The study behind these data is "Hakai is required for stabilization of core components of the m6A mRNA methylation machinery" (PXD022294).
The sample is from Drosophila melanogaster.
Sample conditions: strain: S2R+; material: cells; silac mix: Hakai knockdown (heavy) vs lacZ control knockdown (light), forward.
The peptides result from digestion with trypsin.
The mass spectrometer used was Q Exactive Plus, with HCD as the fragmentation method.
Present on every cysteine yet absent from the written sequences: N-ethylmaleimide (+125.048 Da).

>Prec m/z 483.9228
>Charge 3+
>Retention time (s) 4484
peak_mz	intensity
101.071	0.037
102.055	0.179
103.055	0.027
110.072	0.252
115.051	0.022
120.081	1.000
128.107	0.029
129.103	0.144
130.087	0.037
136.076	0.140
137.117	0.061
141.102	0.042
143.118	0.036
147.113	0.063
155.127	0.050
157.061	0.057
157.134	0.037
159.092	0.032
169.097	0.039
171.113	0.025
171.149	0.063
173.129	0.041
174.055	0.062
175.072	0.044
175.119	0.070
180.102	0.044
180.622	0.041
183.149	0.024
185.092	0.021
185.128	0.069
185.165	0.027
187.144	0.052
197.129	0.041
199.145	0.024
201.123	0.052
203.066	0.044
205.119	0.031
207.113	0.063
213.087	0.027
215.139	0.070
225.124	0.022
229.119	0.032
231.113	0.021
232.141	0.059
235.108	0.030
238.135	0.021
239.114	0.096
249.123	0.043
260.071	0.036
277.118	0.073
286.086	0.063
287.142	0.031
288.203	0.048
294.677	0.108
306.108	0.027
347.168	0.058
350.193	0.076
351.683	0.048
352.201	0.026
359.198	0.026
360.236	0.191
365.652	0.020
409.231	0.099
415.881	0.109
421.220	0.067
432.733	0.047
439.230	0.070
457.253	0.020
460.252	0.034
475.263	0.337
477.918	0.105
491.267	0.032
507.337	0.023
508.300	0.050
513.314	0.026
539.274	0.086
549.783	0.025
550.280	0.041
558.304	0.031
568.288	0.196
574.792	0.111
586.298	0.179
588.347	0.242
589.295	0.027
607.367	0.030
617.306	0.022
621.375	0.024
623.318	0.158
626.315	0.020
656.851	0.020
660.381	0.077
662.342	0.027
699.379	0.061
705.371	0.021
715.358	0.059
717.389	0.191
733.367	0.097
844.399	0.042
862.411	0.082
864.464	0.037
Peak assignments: 147.113: y(1) +K | 360.236: y(3) +GR | 180.622: y(3)^2 | 475.263: y(4) +D | 238.135: y(4)^2 | 588.347: y(5) +I | 294.677: y(5)^2 | 717.389: y(6) +E | 359.198: y(6)^2 | 864.464: y(7) +F | 432.733: y(7)^2 | 549.783: y(9)^2 +SF | 656.851: y(11)^2 +TI | 239.114: b(2) +HT | 352.201: b(3) +I | 439.230: b(4) +S | 586.298: b(5) +F | 733.367: b(6) +F | 862.411: b(7) +E | 129.103: y(1)-H2O | 130.087: y(1)-NH3 | 457.253: y(4)-H2O | 699.379: y(6)-H2O | 350.193: y(6)-H2O^2 | 421.220: b(4)-H2O | 568.288: b(5)-H2O | 715.358: b(6)-H2O | 844.399: b(7)-H2O | 558.304: a(5) | 705.371: a(6) | 477.918: prec-H2O^3 | 173.129: internal IS-CO | 187.144: internal TI-CO | 197.129: internal TI-H2O | 201.123: internal IS | 207.113: internal SF-CO | 215.139: internal TI | 229.119: internal ID | 235.108: internal SF | 249.123: internal FE-CO | 277.118: internal FE | 102.055: imm. E | 110.072: imm. H | 120.081: imm. F
What it could be:
1. HTISFFEIDGRK | high
PTMs: none
Error: +3.7 ppm
Share of listed intensity explained: 64%
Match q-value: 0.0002